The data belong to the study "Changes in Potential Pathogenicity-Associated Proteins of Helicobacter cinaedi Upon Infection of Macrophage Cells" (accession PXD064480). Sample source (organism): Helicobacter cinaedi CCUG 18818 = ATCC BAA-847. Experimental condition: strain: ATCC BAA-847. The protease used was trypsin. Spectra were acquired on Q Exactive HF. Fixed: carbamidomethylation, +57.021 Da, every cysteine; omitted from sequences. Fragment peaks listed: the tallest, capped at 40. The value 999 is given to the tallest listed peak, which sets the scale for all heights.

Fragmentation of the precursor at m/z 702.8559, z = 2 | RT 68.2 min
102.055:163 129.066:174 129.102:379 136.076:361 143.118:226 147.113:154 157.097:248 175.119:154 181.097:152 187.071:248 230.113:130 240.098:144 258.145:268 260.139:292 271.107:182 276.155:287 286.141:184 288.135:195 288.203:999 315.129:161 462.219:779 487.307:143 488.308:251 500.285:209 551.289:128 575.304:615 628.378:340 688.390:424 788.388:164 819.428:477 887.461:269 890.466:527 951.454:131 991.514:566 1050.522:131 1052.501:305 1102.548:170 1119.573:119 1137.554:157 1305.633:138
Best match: VGEQTAMIIGEEK - almost certain
Modified residues: none
Monoisotopic mass: 1403.6966 Da
Cleavages seen: 11 of 12
Protein: Acetyl-coenzyme A carboxylase carboxyl transferase subunit alpha (accA, A0AAI8MML1)
Residues: 98-110
Species: Helicobacter cinaedi
Precursor neutral mass: 1403.697 Da
Residues the ladder does not order: G10-E11
Annotated peaks:
* 102.055 = imm E
* 129.102 = a2
* 147.113 = y1
* 157.097 = b2
* 187.071 = int. GE
* 230.113 = int. QT
* 258.145 = a3
* 276.155 = y2
* 286.141 = b3
* 315.129 = int. GEQ
* 462.219 = y4
* 551.289 = y10-18^2
* 575.304 = y5
* 688.390 = y6
* 819.428 = y7
* 890.466 = y8
* 991.514 = y9
* 1102.548 = y10-17
* 1119.573 = y10
* 1305.633 = y12